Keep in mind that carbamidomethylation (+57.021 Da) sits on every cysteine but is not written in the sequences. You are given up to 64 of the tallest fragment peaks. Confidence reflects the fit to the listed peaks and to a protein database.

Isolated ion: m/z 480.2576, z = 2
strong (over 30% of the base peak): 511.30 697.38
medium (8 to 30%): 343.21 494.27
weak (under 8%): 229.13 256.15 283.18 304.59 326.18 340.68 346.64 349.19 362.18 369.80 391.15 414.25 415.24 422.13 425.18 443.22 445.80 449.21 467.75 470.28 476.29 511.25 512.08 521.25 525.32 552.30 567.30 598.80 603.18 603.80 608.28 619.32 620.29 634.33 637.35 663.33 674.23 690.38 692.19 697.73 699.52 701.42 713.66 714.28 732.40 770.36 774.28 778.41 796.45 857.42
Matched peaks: 343.21 (y3+); 414.25 (y4+); 511.30 (y5+); 256.15 (y5++); 697.38 (y6+); 349.19 (y6++); 796.45 (y7+); 229.13 (y2-NH3+); 326.18 (y3-NH3+); 494.27 (y5-NH3+); 340.68 (y6-NH3++)
Interpretation: YVWPAPAR
Est. probability: 0.99
Chemical formula: C47H66N12O10
Intensity explained: 59%
Cleavages seen: 5 of 7
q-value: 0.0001
Source protein: Phosphatidylglycerophosphate synthase (CCNA_01217, A0A0H3C8X4)
Residues: 167-174
Organism: Caulobacter vibrioides

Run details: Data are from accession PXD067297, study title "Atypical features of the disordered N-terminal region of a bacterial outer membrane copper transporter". Species: Caulobacter vibrioides NA1000. Recorded for this sample: strain: NA1000; medium: PYE. Enzyme: trypsin. Analysis was carried out on timsTOF Pro.